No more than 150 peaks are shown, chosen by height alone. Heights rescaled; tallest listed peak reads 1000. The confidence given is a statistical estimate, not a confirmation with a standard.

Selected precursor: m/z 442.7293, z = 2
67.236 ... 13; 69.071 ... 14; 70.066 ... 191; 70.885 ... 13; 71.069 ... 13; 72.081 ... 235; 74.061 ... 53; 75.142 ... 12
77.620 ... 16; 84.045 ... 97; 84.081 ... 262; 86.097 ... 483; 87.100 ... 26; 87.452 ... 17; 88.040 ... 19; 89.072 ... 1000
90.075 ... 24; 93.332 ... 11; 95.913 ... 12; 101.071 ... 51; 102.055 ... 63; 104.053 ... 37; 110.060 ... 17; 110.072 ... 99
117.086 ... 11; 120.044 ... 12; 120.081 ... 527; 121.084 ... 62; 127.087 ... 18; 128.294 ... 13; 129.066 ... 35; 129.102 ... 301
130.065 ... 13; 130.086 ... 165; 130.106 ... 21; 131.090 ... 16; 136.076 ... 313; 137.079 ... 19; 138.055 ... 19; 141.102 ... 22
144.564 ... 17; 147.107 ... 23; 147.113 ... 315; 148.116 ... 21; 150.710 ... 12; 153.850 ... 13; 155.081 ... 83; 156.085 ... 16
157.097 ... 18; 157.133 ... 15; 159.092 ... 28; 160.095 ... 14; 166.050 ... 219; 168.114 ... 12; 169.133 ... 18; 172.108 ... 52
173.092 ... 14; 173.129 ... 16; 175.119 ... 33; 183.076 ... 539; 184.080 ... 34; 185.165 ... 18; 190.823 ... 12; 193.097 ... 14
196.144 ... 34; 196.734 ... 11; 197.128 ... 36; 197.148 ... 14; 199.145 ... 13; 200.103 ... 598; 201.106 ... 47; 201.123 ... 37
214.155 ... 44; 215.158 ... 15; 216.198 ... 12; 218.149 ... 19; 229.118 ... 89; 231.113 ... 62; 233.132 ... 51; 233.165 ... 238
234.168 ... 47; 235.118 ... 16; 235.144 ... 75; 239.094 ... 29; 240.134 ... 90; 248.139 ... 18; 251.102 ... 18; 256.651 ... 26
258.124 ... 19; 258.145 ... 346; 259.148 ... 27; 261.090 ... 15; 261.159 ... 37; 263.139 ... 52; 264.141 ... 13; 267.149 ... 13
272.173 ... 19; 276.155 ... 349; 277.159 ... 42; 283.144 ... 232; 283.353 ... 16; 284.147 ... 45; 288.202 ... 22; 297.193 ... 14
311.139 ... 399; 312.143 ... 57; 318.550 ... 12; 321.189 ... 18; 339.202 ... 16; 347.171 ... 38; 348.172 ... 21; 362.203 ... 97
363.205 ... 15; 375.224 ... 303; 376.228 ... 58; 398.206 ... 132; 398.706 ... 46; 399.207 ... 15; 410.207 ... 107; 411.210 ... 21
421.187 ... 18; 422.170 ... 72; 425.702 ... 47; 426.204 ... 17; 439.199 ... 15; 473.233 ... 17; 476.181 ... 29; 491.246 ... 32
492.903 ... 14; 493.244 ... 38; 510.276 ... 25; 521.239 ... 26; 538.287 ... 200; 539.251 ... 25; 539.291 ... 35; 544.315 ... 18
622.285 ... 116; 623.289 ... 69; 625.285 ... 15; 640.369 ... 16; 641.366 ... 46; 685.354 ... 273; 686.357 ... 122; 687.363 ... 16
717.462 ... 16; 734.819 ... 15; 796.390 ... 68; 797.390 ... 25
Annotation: 147.113 (y1), 276.155 (y2), 375.224 (y3), 538.287 (y4), 685.354 (y5), 200.103 (b2), 347.171 (b3), 129.102 (y1-H2O), 130.086 (y1-NH3), 258.145 (y2-H2O), 796.390 (y6-NH3), 398.206 (y6-H2O^2), 183.076 (b2-NH3), 172.108 (a2), 201.123 (internal VE-CO), 229.118 (internal VE), 235.144 (internal YV-CO), 263.139 (internal YV), 283.144 (internal FY-CO), 311.139 (internal FY), 410.207 (internal FYV), 439.199 (internal QFY), 539.251 (internal FYVE), 72.081 (V immonium), 84.045 (E-H2O immonium), 84.081 (K-NH3 immonium), 101.071 (Q immonium), 102.055 (E immonium), 120.081 (F immonium), 136.076 (Y immonium), 121.084 (F immonium iso1), 130.106 (y1-H2O iso1), 131.090 (y1-NH3 iso1), 137.079 (Y immonium iso1), 148.116 (y1 iso1), 184.080 (b2-NH3 iso1), 201.106 (b2 iso1), 259.148 (y2-H2O iso1), 264.141 (internal YV iso1), 277.159 (y2 iso1), 284.147 (internal FY-CO iso1), 312.143 (internal FY iso1), 376.228 (y3 iso1), 398.706 (y6-H2O^2 iso1), 399.207 (y6-H2O^2 iso2), 411.210 (internal FYV iso1), 539.291 (y4 iso1), 686.357 (y5 iso1), 687.363 (y5 iso2), 797.390 (y6-NH3 iso1)
Shortlist: {"AQFYVEK": "secure"}
Calculated monoisotopic mass: 883.4440 Da; Precursor error: +0.1 ppm; Order not shown by the fragments: A1-Q2
Probably co-isolated: FIMESGAK/2 at m/z 441.72, with 218.149 (y2), 261.159 (b2), 362.203 (y4), 491.246 (y5), 521.239 (b4), 622.285 (y6)

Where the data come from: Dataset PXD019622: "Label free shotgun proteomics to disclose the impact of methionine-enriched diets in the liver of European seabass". Organism of origin: Dicentrarchus labrax. The sample: material: liver; time: 85 days of feeding. enzyme=trypsin. The instrument was Q Exactive.